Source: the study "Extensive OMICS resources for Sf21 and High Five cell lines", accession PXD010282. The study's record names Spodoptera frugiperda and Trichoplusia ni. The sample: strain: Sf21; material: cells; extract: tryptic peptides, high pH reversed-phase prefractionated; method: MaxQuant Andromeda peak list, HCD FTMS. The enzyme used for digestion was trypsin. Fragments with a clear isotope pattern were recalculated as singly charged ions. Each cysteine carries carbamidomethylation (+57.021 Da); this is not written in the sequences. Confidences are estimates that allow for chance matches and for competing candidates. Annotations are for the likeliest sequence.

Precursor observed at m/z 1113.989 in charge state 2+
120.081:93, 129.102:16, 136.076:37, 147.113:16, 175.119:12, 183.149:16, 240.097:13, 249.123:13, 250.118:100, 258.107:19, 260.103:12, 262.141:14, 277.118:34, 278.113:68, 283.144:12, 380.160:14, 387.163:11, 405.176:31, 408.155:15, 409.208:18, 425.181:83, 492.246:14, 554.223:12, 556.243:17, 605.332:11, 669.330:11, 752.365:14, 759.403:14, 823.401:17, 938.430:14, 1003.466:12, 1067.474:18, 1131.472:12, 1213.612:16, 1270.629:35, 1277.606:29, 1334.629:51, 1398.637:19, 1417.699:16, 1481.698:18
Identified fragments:
147.113,y1
262.141,y2
409.208,y3
556.243,y4
669.330,y5
1131.472,y9
1398.637,y12
278.113,b2
425.181,b3
554.223,b4
129.102,y1-H2O
492.246,y4-CH4SO
605.332,y5-CH4SO
752.365,y6-CH4SO
823.401,y7-CH4SO
938.430,y8-CH4SO
1067.474,y9-CH4SO
1277.606,y11-CH4SO
1334.629,y12-CH4SO
1481.698,y13-CH4SO
260.103,b2-H2O
408.155,b3-NH3
250.118,a2
240.097,int EQ-H2O
249.123,int FE-CO
258.107,int EQ
277.118,int FE
387.163,int FEQ-H2O
405.176,int FEQ
120.081,imm(F)
136.076,imm(Y)
Proposed peptide: NYFEQFGPIEDAM(ox)LM(ox)FDK
Probability: 0.99
Modifications: oxidation on M13 and oxidation on M15
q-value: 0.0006
Neutral mass: 2225.963 Da